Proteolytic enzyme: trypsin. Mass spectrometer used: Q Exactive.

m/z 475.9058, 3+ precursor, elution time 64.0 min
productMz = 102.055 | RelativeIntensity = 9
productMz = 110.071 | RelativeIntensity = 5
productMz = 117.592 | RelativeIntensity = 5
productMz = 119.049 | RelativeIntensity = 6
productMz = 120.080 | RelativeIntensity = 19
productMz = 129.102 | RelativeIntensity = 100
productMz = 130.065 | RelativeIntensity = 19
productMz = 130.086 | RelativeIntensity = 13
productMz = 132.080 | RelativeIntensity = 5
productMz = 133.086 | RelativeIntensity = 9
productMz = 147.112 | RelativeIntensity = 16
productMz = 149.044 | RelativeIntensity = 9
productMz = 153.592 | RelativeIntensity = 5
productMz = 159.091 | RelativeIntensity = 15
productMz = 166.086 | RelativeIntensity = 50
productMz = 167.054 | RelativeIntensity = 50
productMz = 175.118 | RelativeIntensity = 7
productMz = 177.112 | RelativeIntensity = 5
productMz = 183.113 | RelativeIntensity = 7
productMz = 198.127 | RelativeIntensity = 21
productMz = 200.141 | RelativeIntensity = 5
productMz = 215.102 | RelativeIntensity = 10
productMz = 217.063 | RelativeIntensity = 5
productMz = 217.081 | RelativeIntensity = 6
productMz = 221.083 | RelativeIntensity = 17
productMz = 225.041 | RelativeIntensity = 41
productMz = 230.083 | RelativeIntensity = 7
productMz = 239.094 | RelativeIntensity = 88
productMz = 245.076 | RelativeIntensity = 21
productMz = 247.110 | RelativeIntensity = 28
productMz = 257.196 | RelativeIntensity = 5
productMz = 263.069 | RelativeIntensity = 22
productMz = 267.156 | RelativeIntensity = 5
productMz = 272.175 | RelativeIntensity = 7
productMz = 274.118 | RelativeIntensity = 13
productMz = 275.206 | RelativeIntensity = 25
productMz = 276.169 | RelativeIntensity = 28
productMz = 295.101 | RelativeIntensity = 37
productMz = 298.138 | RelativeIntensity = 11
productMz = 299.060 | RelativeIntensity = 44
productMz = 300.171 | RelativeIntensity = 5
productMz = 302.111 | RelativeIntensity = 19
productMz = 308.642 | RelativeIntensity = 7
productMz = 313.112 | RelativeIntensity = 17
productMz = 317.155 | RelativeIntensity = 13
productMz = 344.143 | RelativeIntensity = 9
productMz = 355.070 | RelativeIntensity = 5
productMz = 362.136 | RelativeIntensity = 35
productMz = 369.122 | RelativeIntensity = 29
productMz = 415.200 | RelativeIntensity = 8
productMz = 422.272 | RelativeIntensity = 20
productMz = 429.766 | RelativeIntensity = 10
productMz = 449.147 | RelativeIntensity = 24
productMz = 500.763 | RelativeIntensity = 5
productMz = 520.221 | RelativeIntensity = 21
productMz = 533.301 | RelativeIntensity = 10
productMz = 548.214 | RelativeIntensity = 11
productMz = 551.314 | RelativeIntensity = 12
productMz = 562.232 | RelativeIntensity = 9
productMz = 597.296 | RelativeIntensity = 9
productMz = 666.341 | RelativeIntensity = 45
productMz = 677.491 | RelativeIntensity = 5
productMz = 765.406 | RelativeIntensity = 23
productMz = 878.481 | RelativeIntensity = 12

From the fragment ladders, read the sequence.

The precursor m/z of 475.9058 at charge 3+ translates to a neutral mass of 1424.696 Da.

y fragments, read from the C-terminus, starting with one water and one proton (19.018):
y1 147.112: +128.094 = K
y2 275.206: +128.094 = K
y3 422.272: +147.066 = F
y4 551.314: +129.042 = E
y5 666.341: +115.027 = D
y6 765.406: +99.065 = V
y7 878.481: +113.075 = L/I
MH+ exceeds the last y ion by 547.22, corresponding to a gap, not read here

The b-ion series, read from the N-terminus, with a start of 1.007 (one proton):
b2 247.110: +246.103 = a gap that fits M(+15.99) + V (order open)
b3 362.136: +115.026 = D
b4 548.214: +186.078 = W

Reading, N- to C-terminus: [gap 246.103]DWLVDEFKK (unresolved stretches are given as masses). L stands for leucine or isoleucine, which have the same mass.

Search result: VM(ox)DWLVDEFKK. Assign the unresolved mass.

246.103 = VM(ox) (calculated 246.104)
Whole peptide: calculated 1424.701 Da, measured 1424.696.

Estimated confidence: 99%
Fragment annotation:
| m/z | ion |
|---|---|
| 147.11 | y1 |
| 275.21 | y2 |
| 422.27 | y3 |
| 551.31 | y4 |
| 666.34 | y5 |
| 765.41 | y6 |
| 878.48 | y7 |
| 247.11 | b2 |
| 362.14 | b3 |
| 548.21 | b4 |
| 129.10 | y1-H2O |
| 130.09 | y1-NH3 |
| 257.20 | y2-H2O |
| 533.30 | y4-H2O |
| 267.16 | y4-H2O(2+) |
| 183.11 | b2-CH4SO |
| 298.14 | b3-CH4SO |
| 597.30 | b5-CH4SO |
| 520.22 | a4 |
| 344.14 | VDE internal |
| 449.15 | M(ox)DW internal |
| 562.23 | M(ox)DWL internal |
| 102.06 | imm(E) |
| 120.08 | imm(F) |
| 159.09 | imm(W) |